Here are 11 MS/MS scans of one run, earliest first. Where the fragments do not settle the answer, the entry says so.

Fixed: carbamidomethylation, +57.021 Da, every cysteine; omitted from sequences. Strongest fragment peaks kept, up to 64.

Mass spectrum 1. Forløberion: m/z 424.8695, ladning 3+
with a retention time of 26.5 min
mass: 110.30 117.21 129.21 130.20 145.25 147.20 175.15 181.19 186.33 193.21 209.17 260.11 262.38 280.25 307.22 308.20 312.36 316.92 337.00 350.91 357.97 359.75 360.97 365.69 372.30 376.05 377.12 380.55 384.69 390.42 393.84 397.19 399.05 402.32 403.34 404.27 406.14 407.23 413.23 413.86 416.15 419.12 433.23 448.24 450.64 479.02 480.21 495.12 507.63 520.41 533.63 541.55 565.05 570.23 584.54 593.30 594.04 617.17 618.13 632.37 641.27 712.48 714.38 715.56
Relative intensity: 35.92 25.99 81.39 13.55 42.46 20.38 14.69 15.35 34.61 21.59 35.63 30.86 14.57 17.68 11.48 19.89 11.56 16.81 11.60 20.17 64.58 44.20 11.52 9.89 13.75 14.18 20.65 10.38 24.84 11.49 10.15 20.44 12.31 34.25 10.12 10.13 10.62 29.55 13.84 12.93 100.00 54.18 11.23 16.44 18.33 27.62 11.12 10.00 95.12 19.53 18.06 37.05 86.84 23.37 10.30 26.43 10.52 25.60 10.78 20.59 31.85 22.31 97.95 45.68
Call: SGN(deam)GGGKPPSGSNR
Est. probability: 95%
Ions assigned: y7 at 714.38; y11^2 at 507.63; y12^2 at 565.05; y7^2 at 357.97; precursor-H2O^3 at 419.12; y7 isotope at 715.56; b2 or y2^2 at 145.25; b3 at 260.11; y10^2 at 479.02; y13^2 at 593.30; y6 at 617.17; b9^2 or y12^3 at 377.12; y5 at 520.41; b7^2 at 280.25; y1 at 175.15; y3 at 376.05; y4 at 433.23; y6 isotope at 618.13

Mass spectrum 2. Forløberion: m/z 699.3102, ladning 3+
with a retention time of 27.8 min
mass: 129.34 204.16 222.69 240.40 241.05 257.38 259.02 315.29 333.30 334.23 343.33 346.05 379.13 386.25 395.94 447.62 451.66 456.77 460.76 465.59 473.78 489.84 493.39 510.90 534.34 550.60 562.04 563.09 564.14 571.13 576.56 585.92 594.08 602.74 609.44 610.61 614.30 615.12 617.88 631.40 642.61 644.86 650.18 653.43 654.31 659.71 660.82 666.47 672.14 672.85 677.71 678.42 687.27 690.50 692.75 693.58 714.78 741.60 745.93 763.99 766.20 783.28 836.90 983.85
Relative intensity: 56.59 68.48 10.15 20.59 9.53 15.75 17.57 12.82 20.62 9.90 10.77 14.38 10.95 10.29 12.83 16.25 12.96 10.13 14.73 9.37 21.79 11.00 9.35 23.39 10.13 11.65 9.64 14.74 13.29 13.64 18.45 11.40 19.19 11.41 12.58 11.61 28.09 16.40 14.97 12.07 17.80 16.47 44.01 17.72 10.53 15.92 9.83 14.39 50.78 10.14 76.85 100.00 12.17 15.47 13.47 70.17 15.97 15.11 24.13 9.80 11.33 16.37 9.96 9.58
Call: KQEEQM(ox)ETEQQNKDEGK isolated at M+1
Est. probability: 65%
Alternatives: KQEEQ(deam)M(ox)ETEQQNKDEGK (15%)
Ions assigned (best match): y2 at 204.16; b2^2 or y1-H2O at 129.34; b8^2 at 510.90; y8^2 at 473.78; y3 at 333.30; y5 at 576.56; y11^2 at 653.43; b2 at 257.38; y6 at 690.50; y6^2 at 346.05; b6^2 at 395.94; y3-H2O at 315.29; b3 at 386.25

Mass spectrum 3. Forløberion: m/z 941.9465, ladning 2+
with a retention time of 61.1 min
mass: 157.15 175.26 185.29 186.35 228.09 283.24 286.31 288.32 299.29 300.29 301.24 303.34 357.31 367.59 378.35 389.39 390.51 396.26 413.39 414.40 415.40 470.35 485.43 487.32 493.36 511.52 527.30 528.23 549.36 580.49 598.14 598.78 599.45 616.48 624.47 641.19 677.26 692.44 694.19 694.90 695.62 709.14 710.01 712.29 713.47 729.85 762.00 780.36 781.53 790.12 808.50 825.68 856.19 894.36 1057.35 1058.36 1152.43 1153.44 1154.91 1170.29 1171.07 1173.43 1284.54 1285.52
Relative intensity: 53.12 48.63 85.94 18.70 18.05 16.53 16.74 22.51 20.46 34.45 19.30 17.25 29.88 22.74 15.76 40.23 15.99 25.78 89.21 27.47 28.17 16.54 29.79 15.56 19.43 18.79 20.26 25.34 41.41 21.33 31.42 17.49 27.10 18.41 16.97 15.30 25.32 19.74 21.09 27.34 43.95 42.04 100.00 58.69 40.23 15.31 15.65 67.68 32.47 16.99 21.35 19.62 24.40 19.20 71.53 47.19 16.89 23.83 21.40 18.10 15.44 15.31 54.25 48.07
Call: LALDGQNIYNACCTLR isolated at M+1
Est. probability: 45%
Alternatives: LALDGQN(deam)IYNACCTLR (30%); LALDGQNIYN(deam)ACCTLR (5%)
Ions assigned (best match): b4 at 413.39; b2 at 185.29; y8 at 1057.35; y6 at 780.36; b7 at 712.29; y10 at 1284.54; a2 at 157.15; y1 at 175.26; y10 isotope at 1285.52; y8 isotope at 1058.36; y5 at 709.14; y4 at 549.36; y3 at 389.39; y6 isotope at 781.53; b6 at 598.14; b4 isotope at 414.40; y9-NH3 at 1153.44; y2 at 288.32; b8-NH3 at 808.50; b6-H2O at 580.49; b7-H2O at 694.19; y7 at 894.36; b5 at 470.35; b11 at 1173.43

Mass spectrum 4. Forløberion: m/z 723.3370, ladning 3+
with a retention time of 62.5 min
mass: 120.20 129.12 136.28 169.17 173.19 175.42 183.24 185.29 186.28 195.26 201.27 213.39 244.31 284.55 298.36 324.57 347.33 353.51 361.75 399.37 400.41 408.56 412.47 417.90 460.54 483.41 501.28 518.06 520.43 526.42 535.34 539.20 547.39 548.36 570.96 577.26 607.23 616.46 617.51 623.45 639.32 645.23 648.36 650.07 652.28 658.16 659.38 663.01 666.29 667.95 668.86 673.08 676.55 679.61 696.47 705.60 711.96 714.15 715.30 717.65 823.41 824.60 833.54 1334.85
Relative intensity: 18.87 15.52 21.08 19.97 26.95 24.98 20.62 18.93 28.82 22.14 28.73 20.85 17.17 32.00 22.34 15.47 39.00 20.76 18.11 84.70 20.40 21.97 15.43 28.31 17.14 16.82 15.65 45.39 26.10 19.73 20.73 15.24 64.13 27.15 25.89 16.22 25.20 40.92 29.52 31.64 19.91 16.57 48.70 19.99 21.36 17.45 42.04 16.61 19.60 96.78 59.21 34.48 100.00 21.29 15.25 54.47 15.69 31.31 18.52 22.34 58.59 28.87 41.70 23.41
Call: GHPDLQGQPADDIFESIGDR isolated at M+1
Est. probability: 90%
Ions assigned: y6 at 676.55; y12^2 at 667.95; y5 at 547.39; y7 at 823.41; b7 at 705.60; b6 at 648.36; b8 at 833.54; b12^2 at 616.46; y3 at 347.33; b13^2 at 673.08; y5 isotope at 548.36; b5 at 520.43; y1 at 175.42; y12 at 1334.85; b2 at 195.26; b7^2 at 353.51; y9^2 at 526.42; Imm-F at 120.20; y4 at 460.54; b10^2 at 501.28; y7^2 at 412.47

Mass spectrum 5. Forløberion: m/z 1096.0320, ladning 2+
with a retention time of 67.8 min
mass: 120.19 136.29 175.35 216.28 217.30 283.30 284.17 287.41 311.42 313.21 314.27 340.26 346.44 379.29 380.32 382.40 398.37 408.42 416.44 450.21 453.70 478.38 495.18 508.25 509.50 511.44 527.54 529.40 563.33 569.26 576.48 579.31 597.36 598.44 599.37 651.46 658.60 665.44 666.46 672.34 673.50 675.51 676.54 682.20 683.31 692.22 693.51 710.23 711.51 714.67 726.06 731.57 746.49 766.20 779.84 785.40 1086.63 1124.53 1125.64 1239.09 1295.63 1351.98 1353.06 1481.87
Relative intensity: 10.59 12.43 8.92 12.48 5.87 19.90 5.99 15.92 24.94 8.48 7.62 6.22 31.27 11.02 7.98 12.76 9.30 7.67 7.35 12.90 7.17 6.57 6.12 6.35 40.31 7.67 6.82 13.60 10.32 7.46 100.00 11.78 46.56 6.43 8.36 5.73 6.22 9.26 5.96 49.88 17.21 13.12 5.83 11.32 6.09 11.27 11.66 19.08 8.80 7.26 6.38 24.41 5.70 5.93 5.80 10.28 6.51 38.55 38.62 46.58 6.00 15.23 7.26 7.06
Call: FYSQAIELNPGN(deam)AIYYGNR
Est. probability: 50%
Alternatives: FYSQAIELN(deam)PGNAIYYGNR (30%); FYSQAIELNPGNAIYYGNR isolated at M+1 (10%)
Ions assigned (best match): y5 at 672.34; b5 at 597.36; y4 at 509.50; y10 at 1125.64; y3 at 346.44; b2 at 311.42; a2 at 283.30; b6 at 710.23; y5 isotope at 673.50; Imm-Y at 136.29; b5-H2O at 579.31; b6-NH3 at 693.51; y10^2 at 563.33; y6 at 785.40; b3 at 398.37; y1 at 175.35; a5 at 569.26; y13 at 1481.87; b5 isotope at 598.44; b4-H2O at 508.25

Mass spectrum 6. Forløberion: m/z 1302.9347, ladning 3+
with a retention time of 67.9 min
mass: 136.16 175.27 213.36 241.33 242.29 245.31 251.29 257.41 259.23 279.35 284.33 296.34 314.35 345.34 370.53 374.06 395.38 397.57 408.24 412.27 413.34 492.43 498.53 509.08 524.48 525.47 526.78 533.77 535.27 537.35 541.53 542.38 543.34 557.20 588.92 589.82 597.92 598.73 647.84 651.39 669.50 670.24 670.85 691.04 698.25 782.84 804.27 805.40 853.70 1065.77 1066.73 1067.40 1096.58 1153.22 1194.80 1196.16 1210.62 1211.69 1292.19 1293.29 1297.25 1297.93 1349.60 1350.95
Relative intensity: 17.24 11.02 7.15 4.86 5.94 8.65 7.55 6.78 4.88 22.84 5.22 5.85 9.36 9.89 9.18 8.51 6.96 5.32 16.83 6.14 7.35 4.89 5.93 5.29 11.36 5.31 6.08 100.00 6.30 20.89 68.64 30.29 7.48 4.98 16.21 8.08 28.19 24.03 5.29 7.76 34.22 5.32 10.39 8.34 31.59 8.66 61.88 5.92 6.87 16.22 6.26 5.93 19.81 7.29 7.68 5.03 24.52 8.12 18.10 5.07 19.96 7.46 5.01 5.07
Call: YDEEGGGEEDQDYDLSQLQQ(deam)PDTVEPDAIKPVGIR
Est. probability: 30%
Alternatives: YDEEGGGEEDQDYDLSQLQ(deam)QPDTVEPDAIKPVGIR (30%); YDEEGGGEEDQDYDLSQ(deam)LQQPDTVEPDAIKPVGIR (25%)
Ions assigned (best match): y10^2 at 533.77; y5 at 541.53; y15^2 at 804.27; y6 at 669.50; y13^2 at 698.25; y5 isotope at 542.38; y11^2 at 597.92; y22^2 or y33^3 at 1210.62; b2 at 279.35; b4 at 537.35; precursor-H2O^3 at 1297.25; y20^2 at 1096.58; y23^2 at 1292.19; Imm-Y at 136.16; b3 at 408.24; y10 at 1065.77; y5-NH3 at 524.48; y1 at 175.27; y3 at 345.34; y7 at 782.84; b6 at 651.39; y11 at 1194.80; a2 at 251.29; y21^2 at 1153.22; y8 at 853.70; y10 isotope at 1066.73; y5-NH3 isotope at 525.47

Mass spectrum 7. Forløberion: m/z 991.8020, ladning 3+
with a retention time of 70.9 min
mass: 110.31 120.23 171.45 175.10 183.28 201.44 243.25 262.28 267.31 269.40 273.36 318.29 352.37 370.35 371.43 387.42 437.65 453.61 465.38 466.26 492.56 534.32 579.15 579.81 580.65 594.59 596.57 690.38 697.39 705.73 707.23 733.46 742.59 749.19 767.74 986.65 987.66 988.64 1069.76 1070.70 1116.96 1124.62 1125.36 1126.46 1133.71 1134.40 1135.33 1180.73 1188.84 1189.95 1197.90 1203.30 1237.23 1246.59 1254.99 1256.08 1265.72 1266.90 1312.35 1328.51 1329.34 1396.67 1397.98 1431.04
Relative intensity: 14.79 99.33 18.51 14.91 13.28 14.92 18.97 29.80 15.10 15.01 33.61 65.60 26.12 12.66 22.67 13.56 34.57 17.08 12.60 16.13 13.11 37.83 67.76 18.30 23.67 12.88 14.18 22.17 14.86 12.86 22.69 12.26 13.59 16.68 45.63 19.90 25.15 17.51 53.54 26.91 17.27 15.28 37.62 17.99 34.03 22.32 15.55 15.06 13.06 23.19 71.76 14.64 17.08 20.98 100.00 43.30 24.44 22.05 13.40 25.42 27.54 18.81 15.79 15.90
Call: IGFFNQQYAEQLHMEETPTEYLQR isolated at M+1
Est. probability: 35%
Alternatives: IGFFNQQ(deam)YAEQLHMEETPTEYLQR (20%); IGFFN(deam)QQYAEQLHMEETPTEYLQR (15%); IGFFNQ(deam)QYAEQLHMEETPTEYLQR (10%)
Ions assigned (best match): y20^2 at 1254.99; Imm-F at 120.23; y19^2 or b20^2 at 1197.90; y4 or b5 at 579.15; b3 at 318.29; y17^2 at 1069.76; y12^2 at 767.74; y18^2 at 1133.71; y21^2 at 1328.51; y10 at 1265.72; b6 at 707.23; y5-H2O or b6-NH3 at 690.38; y10 isotope at 1266.90; y11 at 1396.67; y1 at 175.10; Imm-H at 110.31; b4 at 465.38

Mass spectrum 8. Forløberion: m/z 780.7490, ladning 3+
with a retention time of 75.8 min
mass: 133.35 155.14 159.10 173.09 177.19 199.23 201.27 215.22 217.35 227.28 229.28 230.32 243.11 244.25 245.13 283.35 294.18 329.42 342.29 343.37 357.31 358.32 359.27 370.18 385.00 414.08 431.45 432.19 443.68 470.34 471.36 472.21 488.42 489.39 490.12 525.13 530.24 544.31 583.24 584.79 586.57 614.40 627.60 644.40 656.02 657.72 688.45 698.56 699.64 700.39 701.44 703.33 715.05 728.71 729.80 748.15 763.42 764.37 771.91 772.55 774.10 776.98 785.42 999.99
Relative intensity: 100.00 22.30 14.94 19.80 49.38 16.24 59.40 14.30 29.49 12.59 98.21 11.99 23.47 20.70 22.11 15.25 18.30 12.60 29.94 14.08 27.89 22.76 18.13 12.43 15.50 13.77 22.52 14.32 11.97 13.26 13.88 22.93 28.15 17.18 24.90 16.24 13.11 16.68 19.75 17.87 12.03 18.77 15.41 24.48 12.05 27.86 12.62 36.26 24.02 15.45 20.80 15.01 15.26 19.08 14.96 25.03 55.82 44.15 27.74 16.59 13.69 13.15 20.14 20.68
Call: VELSDVQNPAISITDN(deam)VLHFK
Est. probability: 20%
Alternatives: VELSDVQNPAISITDNVLHFK isolated at M+1 (15%); VELSDVQN(deam)PAISITDNVLHFK (5%)
Ions assigned (best match): b2 at 229.28; a2 at 201.27; b3 at 342.29; y11^2 at 644.40; y3 at 431.45; y13^2 at 728.71; y2 at 294.18; b5 or y4 at 544.31; b12^2 at 627.60

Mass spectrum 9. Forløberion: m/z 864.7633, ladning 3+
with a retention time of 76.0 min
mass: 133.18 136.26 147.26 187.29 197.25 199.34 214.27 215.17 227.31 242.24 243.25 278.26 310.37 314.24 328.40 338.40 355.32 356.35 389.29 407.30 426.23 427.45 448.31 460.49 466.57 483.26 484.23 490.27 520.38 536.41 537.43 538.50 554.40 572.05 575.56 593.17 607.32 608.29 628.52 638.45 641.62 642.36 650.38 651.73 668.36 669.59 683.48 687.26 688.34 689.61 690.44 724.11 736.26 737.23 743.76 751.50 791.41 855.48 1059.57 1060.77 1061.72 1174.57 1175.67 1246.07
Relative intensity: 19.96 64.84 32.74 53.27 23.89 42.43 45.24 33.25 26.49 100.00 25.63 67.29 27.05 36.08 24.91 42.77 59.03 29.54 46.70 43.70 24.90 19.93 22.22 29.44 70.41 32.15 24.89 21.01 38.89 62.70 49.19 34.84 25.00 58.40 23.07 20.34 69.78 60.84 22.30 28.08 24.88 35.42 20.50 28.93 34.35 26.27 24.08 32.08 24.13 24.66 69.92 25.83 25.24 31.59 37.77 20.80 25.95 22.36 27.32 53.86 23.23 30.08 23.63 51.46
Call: AATTGHVIDIYACALDQTGLLEMK isolated at M+1
Est. probability: 80%
Alternatives: AATTGHVIDIYACALDQ(deam)TGLLEMK (5%)
Ions assigned (best match): y6 at 690.44; b12^2 at 607.32; y2 at 278.26; Imm-Y at 136.26; b11^2 at 572.05; y3 at 407.30; y4 at 520.38; y1 at 147.26; b13^2 at 687.26; y21^2 at 1174.57; y8^2 at 460.49; b7 at 638.45; y7 at 791.41; b10^2 at 490.27; b8 at 751.50

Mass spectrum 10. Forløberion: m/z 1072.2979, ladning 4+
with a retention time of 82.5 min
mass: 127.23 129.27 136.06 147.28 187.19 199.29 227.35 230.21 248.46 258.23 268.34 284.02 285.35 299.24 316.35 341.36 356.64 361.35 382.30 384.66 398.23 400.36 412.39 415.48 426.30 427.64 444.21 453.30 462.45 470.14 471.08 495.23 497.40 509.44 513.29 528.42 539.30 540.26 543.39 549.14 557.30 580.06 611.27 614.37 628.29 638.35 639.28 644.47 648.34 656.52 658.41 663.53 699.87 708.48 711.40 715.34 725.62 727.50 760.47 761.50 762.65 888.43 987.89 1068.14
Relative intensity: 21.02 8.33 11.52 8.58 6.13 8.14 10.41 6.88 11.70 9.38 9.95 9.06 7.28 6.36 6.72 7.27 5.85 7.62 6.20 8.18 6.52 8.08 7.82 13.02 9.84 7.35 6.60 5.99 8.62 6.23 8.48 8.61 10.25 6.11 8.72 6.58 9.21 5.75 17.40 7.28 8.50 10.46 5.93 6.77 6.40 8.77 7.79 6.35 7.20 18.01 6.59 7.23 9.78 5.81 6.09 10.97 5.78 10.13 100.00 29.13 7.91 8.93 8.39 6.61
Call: VSVEQIANVVLYSSDYYVKPVASEETQEK(carb)VQPNSTLTK
Est. probability: 35%
Ions assigned: y7 at 760.47; y7 isotope at 761.50; b6 at 656.52; b5 at 543.39; b4 at 415.48; y10^2 at 580.06; b7 at 727.50; b3-H2O at 268.34; a3 at 258.23; y4 at 462.45; y1 at 147.28; b9^2 at 471.08; y1-H2O at 129.27; y3 at 361.35; y6 at 663.53; y2-H2O at 230.21; y11^2 at 644.47; b2 at 187.19; y12^2 at 708.48

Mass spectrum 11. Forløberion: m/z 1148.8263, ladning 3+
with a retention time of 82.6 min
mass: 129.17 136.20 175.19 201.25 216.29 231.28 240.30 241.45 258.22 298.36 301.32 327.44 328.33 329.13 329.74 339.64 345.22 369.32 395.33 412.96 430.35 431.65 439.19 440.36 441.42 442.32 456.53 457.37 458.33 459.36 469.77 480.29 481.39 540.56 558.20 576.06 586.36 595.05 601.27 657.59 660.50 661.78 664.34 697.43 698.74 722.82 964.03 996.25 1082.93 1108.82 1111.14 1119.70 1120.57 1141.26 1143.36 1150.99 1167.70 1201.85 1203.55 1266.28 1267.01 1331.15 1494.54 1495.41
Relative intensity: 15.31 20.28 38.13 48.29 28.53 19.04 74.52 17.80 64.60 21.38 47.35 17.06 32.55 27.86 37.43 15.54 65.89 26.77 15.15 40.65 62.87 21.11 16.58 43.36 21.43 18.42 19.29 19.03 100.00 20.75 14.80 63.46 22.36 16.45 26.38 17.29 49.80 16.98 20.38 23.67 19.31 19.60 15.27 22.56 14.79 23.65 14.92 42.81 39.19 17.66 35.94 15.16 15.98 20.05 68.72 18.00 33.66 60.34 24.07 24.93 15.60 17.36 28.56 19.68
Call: LSGAEPDDEEYQEFEEMLEHAEAAQDFASR isolated at M+1
Est. probability: 75%
Ions assigned: b5 at 458.33; b3 at 258.22; y4 at 480.29; b2 at 201.25; b5-H2O at 440.36; y25^3 at 996.25; y1 at 175.19; y13^2 at 722.82; y4 isotope at 481.39; y5^2 at 298.36; b5 isotope at 459.36; Imm-Y at 136.20; y19^2 at 1119.70; y24^3 at 964.03

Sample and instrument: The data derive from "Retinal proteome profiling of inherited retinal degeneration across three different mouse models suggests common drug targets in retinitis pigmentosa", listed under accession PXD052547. Sample origin: Mus musculus. The study profiles the retinal proteome of three inherited retinal degeneration mouse models (rd10, RhoP23H/WT and Rpe65 knockout) against age- and sex-matched wild-type mice to find shared disease pathways and drug targets in retinitis pigmentosa. Cohorts were raised at two institutions and measured in three facilities with data-dependent or data-independent acquisition. The runs here are P23H heterozygous retinas from one data-dependent acquisition cohort. The sample: material: retina; genotype: RhoP23H/WT heterozygous; health: retinitis pigmentosa model (autosomal dominant). Proteins were cut into peptides with trypsin. Spectra from Orbitrap Fusion Lumos, fragmentation method HCD. Fragment tolerance: 0.5 m/z.